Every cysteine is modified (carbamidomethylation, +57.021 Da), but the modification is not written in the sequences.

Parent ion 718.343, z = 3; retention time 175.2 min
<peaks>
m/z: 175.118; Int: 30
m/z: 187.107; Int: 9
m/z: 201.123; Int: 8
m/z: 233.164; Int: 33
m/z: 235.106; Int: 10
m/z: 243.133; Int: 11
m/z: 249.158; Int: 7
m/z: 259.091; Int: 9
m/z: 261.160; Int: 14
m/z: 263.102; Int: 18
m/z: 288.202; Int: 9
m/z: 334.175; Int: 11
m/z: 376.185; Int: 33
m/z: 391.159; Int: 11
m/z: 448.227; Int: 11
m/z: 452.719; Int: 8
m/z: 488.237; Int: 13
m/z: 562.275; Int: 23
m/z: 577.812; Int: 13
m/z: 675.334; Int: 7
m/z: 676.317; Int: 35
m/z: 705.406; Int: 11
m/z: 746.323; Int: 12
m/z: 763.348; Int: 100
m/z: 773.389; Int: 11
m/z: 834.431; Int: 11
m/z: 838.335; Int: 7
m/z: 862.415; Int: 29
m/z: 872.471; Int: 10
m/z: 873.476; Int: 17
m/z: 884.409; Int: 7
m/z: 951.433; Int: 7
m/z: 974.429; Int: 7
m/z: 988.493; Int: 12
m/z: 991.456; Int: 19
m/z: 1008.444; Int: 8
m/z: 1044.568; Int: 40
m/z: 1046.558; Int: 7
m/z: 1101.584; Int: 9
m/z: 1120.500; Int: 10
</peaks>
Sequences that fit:
#1 LFDVAEGSTLEEVSNNCIR, probability 0.99
PTMs: only the fixed ones
Molecular formula: C90H145N25O34S
Share of listed intensity explained: 65%
Cleavages seen: 12 of 18
From protein: cGMP-specific 3',5'-cyclic phosphodiesterase (PDE5A, O76074)
Residues: 204-222
Neutral mass: 2152.007 Da
Identified fragments: 175.118 [y1]; 187.107 [internal VS]; 233.164 [a2]; 235.106 [internal FD-28]; 243.133 [internal LE]; 259.091 [internal EE]; 261.160 [b2]; 263.102 [internal FD]; 288.202 [y2]; 376.185 [b3]; 448.227 [y3]; 562.275 [y4]; 675.334 [b6]; 676.317 [y5]; 746.323 [y6-17]; 763.348 [y6]; 862.415 [y7]; 974.429 [y8-17]; 991.456 [y8]; 1120.500 [y9]

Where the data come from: The specimen is from Homo sapiens. The sample: material: glioblastoma cell line cells. Frag. method: HCD.